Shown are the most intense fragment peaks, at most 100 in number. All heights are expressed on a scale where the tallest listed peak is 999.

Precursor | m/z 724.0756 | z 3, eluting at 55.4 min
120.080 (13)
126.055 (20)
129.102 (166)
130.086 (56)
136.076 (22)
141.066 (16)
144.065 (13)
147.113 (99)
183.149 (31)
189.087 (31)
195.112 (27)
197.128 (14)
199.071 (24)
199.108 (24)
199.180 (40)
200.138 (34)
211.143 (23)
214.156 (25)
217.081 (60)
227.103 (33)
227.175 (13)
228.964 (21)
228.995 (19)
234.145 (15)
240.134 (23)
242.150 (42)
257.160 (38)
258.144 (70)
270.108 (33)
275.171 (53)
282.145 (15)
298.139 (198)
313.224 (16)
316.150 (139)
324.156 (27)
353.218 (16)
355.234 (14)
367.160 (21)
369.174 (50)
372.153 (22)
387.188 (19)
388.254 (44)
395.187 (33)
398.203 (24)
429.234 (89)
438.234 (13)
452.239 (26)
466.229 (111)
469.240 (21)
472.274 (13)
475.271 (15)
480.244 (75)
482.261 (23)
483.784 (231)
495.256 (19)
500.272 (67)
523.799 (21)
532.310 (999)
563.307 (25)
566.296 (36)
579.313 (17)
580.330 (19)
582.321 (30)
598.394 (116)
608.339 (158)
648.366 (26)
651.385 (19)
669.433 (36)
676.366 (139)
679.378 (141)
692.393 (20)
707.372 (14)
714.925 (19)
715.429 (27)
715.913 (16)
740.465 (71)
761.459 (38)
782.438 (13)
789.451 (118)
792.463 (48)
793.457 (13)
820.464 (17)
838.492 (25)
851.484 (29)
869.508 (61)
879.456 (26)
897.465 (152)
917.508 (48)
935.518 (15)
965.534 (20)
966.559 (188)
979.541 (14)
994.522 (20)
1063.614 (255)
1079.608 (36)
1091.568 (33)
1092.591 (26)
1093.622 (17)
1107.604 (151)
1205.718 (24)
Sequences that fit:
- DTVIAKPGDPIPPEAAPILQK (prob. 0.99)
Modifications: none; Chemical formula: C99H164N24O30; Monoisotopic mass: 2169.2045 Da; Precursor mass error: +0.2 ppm; Matched intensity: 74%; Cleavages seen: 16 of 20; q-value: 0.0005; Measured neutral mass: 2169.205 Da
Peak annotations:
y_1 +K 147.113
y_2 +Q 275.171
y_3 +L 388.254
y_5 +PI 598.394
y_6 +A 669.433
y_7 +A 740.465
y_8 +E 869.508
y_9 +P 966.559
y_9^2+ 483.784
y_10 +P 1063.614
y_10^2+ 532.310
b_2 +DT 217.081
b_3 +V 316.150
b_4 +I 429.234
b_5 +A 500.272
b_8 +KPG 782.438
b_9 +D 897.465
b_10 +P 994.522
b_11 +I 1107.604
y_1-18 129.102
y_1-17 130.086
y_2-18 257.160
y_2-17 258.144
y_9-17^2+ 475.271
y_10-17^2+ 523.799
b_2-18 199.071
b_3-18 298.139
b_5-18 482.261
b_9-18 879.456
b_14-17^2+ 707.372
a_2 189.087
a_5 472.274
a_11 1079.608
PI-28 internal 183.149
PP internal 195.112
PE-28 internal 199.108
IL-28 internal 199.180
AK internal 200.138
PI internal 211.143
LQ-28 internal 214.156
PE internal 227.103
IL internal 227.175
AAP internal 240.134
LQ internal 242.150
PGD internal 270.108
IAK internal 313.224
PPE internal 324.156
AAPI internal 353.218
ILQ internal 355.234
PGDP internal 367.160
PEAA internal 369.174
KPGD internal 398.203
PPEAA internal 466.229
PGDPI internal 480.244
PEAAPI internal 579.313

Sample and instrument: Sample conditions: organism: Metallosphaera javensis and Candidatus Micrarchaeota ARM-1; material: whole cells; treatment: co-culture with symbiont ARM-1. The peptides come from proteins digested with trypsin. Spectra from Orbitrap Exploris 480, fragmentation method HCD.